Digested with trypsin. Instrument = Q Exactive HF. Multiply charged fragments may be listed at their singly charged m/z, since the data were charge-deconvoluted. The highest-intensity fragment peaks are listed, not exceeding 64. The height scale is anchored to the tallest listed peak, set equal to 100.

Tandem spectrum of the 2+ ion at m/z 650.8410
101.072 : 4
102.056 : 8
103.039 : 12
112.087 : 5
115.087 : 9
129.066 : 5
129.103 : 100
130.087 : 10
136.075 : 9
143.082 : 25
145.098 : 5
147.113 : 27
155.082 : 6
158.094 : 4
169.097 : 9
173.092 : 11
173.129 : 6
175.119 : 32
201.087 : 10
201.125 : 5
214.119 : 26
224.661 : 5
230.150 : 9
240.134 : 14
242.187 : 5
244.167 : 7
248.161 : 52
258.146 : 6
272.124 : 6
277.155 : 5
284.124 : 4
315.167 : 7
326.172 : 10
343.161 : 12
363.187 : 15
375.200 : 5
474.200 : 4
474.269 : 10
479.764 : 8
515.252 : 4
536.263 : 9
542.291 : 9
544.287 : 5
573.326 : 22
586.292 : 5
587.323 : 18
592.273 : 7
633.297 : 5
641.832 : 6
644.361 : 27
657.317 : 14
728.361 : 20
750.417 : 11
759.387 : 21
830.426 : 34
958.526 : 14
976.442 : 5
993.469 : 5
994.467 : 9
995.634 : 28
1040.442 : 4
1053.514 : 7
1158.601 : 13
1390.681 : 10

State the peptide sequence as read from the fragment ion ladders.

The neutral mass is 1299.667 Da for the 2+ precursor at m/z 650.8410.

y ions in order from the C-terminus, measured from water plus a proton (19.018):
y1 147.113: +128.095 = K
y2 248.161: +101.048 = T
y3 363.187: +115.026 = D
y5 573.326: +210.139 = possibly L/I + P (order not shown)
y6 644.361: +71.035 = A
y7 759.387: +115.026 = D
y8 830.426: +71.039 = A
y9 958.526: +128.100 = K
y11 1158.601: +200.075 = possibly A + E (order not shown)
Whole peptide (MH+) minus the last y ion: 142.07 = maybe A + A

b ions read from the N-terminal end; the starting point is a proton (1.007):
b2 143.082: +142.075 = maybe A + A
b3 214.119: +71.037 = A
b4 343.161: +129.042 = E
b6 542.291: +199.130 = possibly A + K (order not shown)
b7 657.317: +115.026 = D
b8 728.361: +71.044 = A
b? 1053.514: +325.153 = an open gap
From the end of the b ladder to the whole peptide (MH+, less water): 229.15 = possibly K + T (order not shown)

These steps get as far as [142.075]AEKADA[210.139]DTK, leaving the gaps open.

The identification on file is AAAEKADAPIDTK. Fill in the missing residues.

- AA: calculated 142.074, observed 142.075
- PI: calculated 210.137, observed 210.139
Total: 1299.667 Da calculated, 1299.667 Da from the precursor.

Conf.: very strong, 99%
Fragment assignments:
- immonium E, 102.06
- a2, 115.09
- y1-H2O, 129.10
- y1-NH3, 130.09
- b2, 143.08
- y1, 147.11
- internal AP, 169.10
- internal AE-CO, 173.09
- internal AE, 201.09
- b3, 214.12
- y2-H2O, 230.15
- internal EK-H2O, 240.13
- y2, 248.16
- internal EK, 258.15
- internal AAE, 272.12
- internal DAP, 284.12
- a4, 315.17
- internal PID, 326.17
- b4, 343.16
- y3, 363.19
- y9(2+), 479.76
- b6, 542.29
- y10(2+), 544.29
- y5, 573.33
- prec-H2O(2+), 641.83
- y6, 644.36
- b7, 657.32
- b8, 728.36
- y7, 759.39
- y8, 830.43
- y9, 958.53
- b11, 1053.51
- y11, 1158.60